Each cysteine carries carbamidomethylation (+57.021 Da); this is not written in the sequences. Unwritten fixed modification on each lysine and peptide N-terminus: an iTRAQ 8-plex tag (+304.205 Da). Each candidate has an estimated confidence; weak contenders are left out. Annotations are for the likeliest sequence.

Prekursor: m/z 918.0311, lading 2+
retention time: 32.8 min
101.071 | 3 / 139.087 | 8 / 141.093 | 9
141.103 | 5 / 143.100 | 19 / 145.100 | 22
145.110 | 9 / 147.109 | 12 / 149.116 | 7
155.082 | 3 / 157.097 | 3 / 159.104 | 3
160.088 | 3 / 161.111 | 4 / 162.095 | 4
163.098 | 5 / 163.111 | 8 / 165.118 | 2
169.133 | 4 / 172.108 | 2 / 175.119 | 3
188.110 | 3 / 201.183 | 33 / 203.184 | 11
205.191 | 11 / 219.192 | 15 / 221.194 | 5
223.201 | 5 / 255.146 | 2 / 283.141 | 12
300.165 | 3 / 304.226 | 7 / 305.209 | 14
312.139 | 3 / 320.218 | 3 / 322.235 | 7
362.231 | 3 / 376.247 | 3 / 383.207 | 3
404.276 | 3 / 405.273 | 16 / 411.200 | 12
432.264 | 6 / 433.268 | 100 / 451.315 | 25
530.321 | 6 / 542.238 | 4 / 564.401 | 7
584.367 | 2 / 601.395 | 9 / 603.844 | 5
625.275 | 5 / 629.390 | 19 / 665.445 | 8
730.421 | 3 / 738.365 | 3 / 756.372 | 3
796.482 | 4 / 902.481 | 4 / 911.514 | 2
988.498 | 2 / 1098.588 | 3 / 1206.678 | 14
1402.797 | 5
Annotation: imm(Q) 101.071; int. PG 155.082; int. PGQ 283.141; cleaved tag 305.209; a1 405.273; int. PGQQ 411.200; b1 433.268; y1 451.315; b2 530.321; int. PGQQM 542.238; y2 564.401; a3 601.395; y8++ 603.844; b3 629.390; y3 665.445; y4 796.482; b6 911.514; y8 1206.678; y10 1402.797
Best match: QPVPGQQMTLK [secure]
Precursor mass error: -6.5 ppm; Backbone bonds with an ion: 8 of 10; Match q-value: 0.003; Protein: Complement C3 (C3, P01024); Observed mass: 1834.048 Da

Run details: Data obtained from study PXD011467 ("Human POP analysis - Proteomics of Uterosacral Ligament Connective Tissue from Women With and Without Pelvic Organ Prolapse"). Sample: Homo sapiens. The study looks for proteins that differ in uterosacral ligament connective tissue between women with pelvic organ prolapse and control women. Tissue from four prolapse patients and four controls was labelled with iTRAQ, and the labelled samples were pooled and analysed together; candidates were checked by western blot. The sample: material: uterosacral ligament connective tissue. The protein sample was treated with trypsin for digestion. Recorded on Q Exactive.